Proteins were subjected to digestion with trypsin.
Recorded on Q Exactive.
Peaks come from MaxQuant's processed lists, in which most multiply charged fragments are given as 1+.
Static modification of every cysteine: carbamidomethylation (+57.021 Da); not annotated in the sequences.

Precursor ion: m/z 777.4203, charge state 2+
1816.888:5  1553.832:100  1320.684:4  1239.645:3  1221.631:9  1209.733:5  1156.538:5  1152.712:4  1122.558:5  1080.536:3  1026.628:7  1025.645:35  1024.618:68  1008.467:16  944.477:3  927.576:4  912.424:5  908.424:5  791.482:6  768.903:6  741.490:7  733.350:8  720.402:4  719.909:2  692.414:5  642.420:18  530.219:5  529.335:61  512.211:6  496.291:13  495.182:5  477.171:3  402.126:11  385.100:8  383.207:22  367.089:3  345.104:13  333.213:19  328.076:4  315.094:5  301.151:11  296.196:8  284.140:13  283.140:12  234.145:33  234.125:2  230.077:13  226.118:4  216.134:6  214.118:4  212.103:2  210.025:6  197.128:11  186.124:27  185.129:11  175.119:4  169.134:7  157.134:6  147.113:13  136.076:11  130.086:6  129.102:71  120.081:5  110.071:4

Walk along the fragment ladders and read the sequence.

With a charge of 2+, the precursor at m/z 777.4203 amounts to 1552.826 Da as a neutral molecule.

y series | from C-terminus | start H2O + H+ (19.018):
y1 147.113: +128.095 = K
y2 234.145: +87.032 = S
y3 333.213: +99.068 = V
y5 529.335: +196.122 = a gap consistent with P + V
y6 642.420: +113.085 = L/I
y7 741.490: +99.070 = V
y8 927.576: +186.086 = W
y9 1024.618: +97.042 = P
y10 1152.712: +128.094 = K
y11 1209.733: +57.021 = G
From: last y ion; to: whole peptide (MH+); difference: 344.10 = unidentified residues

b ladder, starting at 1.007 for a proton, read from the N-terminus:
b2 230.077: +229.070 = a gap consistent with D + N
b3 345.104: +115.027 = D
b4 402.126: +57.022 = G
b5 530.219: +128.093 = K
b(n) 912.424: +382.205 = unidentified residues
b(n) 1122.558: +210.134 = a gap consistent with L/I + P
b(n) 1221.631: +99.073 = V
b(n) 1320.684: +99.053 = V
What remains between the final b ion and the whole peptide (MH+, less water)? 215.14 = a gap consistent with K + S

Across the two ladders, b 1122.558 to the complement of y 529.335: 97.05 = P

What the steps support is (229.070 Da)DGKPWVLPVVSK; they leave the rest open. Each L may be isoleucine.

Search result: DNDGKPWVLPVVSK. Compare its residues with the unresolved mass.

229.070: DN, 229.070 by calculation
The whole peptide comes to 1552.825 Da, against 1552.826 measured.

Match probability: 99%
Annotation: 129.10 = y1-H2O | 130.09 = y1-NH3 | 147.11 = y1 | 169.13 = internal-PV-CO | 186.12 = internal-GK | 197.13 = internal-PV | 216.13 = y2-H2O | 230.08 = b2 | 234.15 = y2 | 284.14 = internal-PW | 296.20 = internal-PVV | 301.15 = internal-DGK | 328.08 = b3-NH3 | 333.21 = y3 | 345.10 = b3 | 383.21 = internal-PWV | 385.10 = b4-NH3 | 402.13 = b4 | 496.29 = internal-PWVL | 512.21 = b5-H2O | 529.34 = y5 | 530.22 = b5 | 642.42 = y6 | 692.41 = internal-PWVLPV | 719.91 = y13++ | 741.49 = y7 | 768.90 = parent-NH3++ | 912.42 = b8 | 927.58 = y8 | 1008.47 = b9-NH3 | 1024.62 = y9 | 1122.56 = b10 | 1152.71 = y10 | 1209.73 = y11 | 1221.63 = b11 | 1320.68 = b12 | 1553.83 = parent